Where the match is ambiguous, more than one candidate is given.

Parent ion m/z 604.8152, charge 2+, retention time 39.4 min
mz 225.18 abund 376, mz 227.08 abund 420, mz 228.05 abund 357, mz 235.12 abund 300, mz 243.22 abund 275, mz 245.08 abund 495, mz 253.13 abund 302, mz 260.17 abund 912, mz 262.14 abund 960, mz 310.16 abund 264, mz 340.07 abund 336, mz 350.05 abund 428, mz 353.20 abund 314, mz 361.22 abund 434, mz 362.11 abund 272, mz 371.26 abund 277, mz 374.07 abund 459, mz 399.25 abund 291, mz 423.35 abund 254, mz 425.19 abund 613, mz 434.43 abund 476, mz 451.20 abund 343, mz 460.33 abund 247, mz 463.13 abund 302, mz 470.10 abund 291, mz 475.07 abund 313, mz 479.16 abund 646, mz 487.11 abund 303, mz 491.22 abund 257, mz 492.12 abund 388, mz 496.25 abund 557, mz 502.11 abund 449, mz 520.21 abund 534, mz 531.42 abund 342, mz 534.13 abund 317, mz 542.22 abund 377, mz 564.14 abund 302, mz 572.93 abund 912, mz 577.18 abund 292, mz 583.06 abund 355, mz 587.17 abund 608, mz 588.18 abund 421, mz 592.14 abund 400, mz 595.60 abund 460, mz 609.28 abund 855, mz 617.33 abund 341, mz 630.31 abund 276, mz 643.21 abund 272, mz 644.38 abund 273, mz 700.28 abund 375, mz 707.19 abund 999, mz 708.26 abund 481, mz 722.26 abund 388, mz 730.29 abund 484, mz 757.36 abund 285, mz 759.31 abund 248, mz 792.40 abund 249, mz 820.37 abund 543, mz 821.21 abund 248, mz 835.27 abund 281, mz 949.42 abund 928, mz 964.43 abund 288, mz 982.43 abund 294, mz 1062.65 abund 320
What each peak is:
- 262.14: y2
- 425.19: y3
- 496.25: y4
- 609.28: y5
- 722.26: y6
- 964.43: y8
- 531.42: y9(2+)
- 245.08: b2
- 374.07: b3
- 487.11: b4
- 227.08: b2-H2O
- 595.60: prec-H2O(2+)
Candidate: M(+15.99)PELIIAYDK
Confidence: 99%
Runners-up: none close
Calculated mass: 1207.6159 Da | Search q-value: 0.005 | Source protein: Septation ring formation regulator EzrA (ezrA, O34894) | Position in protein: 311-320 | Precursor neutral mass: 1207.616 Da

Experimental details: Species: Bacillus subtilis subsp. subtilis NCIB 3610 = ATCC 6051 = DSM 10. Recorded for this sample: strain: NCIB 3610; material: pellicle biofilm cells; time: 28 h. Digestion was done with trypsin. Fragmentation was done with HCD. Low-resolution MS/MS; allow 0.5 m/z on fragment masses.